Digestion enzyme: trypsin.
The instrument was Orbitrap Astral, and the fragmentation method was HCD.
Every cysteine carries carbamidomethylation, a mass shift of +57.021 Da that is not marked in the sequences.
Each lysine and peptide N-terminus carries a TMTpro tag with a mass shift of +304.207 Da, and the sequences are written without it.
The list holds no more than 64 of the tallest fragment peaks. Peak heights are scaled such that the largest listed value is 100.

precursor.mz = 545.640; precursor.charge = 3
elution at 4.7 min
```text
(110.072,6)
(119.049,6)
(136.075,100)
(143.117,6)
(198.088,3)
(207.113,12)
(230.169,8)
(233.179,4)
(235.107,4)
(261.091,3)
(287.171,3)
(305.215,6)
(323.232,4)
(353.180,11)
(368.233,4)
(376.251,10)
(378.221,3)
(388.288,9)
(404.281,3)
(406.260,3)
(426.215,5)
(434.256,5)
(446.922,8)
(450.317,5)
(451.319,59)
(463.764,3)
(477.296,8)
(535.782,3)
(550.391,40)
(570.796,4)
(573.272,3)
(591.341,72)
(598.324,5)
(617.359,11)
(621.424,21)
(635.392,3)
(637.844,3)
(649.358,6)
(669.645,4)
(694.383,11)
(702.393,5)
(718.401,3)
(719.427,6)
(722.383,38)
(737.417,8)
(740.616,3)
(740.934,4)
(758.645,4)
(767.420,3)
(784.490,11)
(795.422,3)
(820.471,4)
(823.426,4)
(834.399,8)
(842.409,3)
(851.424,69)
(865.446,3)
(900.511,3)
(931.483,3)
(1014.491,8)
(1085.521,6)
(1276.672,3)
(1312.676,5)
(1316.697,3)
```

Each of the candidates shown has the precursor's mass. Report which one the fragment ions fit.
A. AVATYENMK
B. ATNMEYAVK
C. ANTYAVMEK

B

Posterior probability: 99%
Explained peaks: 136.075 [Y immonium], 591.341 [b3], 851.424 [b5], 451.319 [y1], 550.391 [y2], 722.383 [b4], 621.424 [y3], 207.113 [YA-CO internal], 694.383 [a4], 784.490 [y4], 376.251 [b1], 477.296 [b2], 1014.491 [b6], 834.399 [b5-NH3], 305.215 [cleaved tag], 1085.521 [b7], 823.426 [a5], 235.107 [YA internal], 261.091 [ME internal]